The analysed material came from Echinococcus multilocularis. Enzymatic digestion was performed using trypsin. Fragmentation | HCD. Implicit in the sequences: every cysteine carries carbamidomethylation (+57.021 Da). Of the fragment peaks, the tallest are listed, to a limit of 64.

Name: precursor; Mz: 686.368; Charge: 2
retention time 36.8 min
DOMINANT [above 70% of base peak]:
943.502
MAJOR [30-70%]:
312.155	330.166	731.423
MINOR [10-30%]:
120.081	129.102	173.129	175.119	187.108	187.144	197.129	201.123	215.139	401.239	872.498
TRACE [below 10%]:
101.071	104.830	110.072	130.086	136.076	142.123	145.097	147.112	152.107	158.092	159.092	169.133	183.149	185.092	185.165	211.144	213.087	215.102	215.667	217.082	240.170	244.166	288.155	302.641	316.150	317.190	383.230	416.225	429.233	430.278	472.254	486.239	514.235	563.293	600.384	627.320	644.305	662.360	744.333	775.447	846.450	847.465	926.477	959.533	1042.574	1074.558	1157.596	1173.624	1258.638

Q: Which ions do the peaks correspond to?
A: 175.119 y(1) +R; 317.190 y(3) +AA; 430.278 y(4) +L; 600.384 y(6) +GL; 731.423 y(7) +M; 846.450 y(8) +D; 943.502 y(9) +P; 472.254 y(9)^2+; 1042.574 y(10) +V; 1157.596 y(11) +D; 1258.638 y(12) +T; 215.139 b(2) +LT; 330.166 b(3) +D; 429.233 b(4) +V; 158.092 y(1)-NH3; 926.477 y(9)-NH3; 197.129 b(2)-H2O; 312.155 b(3)-H2O; 187.144 a(2); 401.239 a(4); 185.092 internal-PD-CO; 187.108 internal-DV-CO; 213.087 internal-PD; 215.102 internal-DV; 217.082 internal-TD; 316.150 internal-TDV; 514.235 internal-PDMGL; 627.320 internal-PDMGLL

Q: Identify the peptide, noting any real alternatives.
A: LTDVPDMGLLAAR
Confidence: very strong, 99%

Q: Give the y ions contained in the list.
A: y1, y3, y4, y6, y7, y8, y9, y10, y11 and y12.

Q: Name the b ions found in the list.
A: b2, b3 and b4.

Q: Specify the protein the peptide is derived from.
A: long-chain-fatty-acid--CoA ligase (EmuJ_000457800, A0A068Y2K8), residues 446 to 458.